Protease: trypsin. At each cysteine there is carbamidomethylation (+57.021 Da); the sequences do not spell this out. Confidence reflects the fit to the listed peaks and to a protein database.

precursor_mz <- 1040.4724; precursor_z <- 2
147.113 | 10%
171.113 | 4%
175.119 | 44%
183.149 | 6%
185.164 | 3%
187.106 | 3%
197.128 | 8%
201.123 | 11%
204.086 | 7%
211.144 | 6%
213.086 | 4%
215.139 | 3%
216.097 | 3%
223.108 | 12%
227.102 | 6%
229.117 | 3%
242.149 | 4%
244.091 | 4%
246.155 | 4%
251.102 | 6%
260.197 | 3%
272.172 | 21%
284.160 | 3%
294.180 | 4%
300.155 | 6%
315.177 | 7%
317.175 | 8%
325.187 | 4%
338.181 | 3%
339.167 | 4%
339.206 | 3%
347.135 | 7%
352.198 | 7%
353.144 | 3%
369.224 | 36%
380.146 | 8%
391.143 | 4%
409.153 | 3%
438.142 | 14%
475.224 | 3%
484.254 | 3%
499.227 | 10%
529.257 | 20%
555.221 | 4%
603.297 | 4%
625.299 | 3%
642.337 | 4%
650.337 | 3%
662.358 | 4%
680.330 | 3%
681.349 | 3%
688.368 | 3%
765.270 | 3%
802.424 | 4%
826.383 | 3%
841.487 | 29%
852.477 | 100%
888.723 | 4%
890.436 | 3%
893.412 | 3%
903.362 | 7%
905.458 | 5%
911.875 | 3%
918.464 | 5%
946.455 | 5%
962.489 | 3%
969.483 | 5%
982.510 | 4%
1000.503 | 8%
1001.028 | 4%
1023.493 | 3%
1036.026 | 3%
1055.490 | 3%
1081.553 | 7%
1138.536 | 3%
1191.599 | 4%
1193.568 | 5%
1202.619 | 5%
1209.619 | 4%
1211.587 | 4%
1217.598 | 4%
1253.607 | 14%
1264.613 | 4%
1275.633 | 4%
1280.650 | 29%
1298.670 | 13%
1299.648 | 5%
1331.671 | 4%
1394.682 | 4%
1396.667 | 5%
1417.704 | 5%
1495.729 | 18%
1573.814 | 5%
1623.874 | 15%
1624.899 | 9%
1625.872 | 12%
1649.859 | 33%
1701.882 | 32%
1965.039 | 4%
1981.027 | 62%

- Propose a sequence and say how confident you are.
  NYCFTNAQNDPLLCPPR
Assignment confidence: 99%

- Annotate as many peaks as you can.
  175.119  y1
272.172  y2
352.198  y3-NH3
369.224  y3
391.143  int(CFT-H2O)
409.153  int(CFT)
438.142  b3
484.254  y8^2
529.257  y4
642.337  y5
852.477  y7
893.412  y15-NH3^2
1081.553  y9
1191.599  y10-H2O
1209.619  y10
1280.650  y11
1394.682  y12
1495.729  y13

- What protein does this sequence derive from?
  Guanine nucleotide-binding protein subunit gamma (G4VPE9), residues 50 to 66.

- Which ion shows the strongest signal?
  Ion: y7. m/z: 852.477. Corresponds to the last 7 residues (PLLCPPR), charge 1+.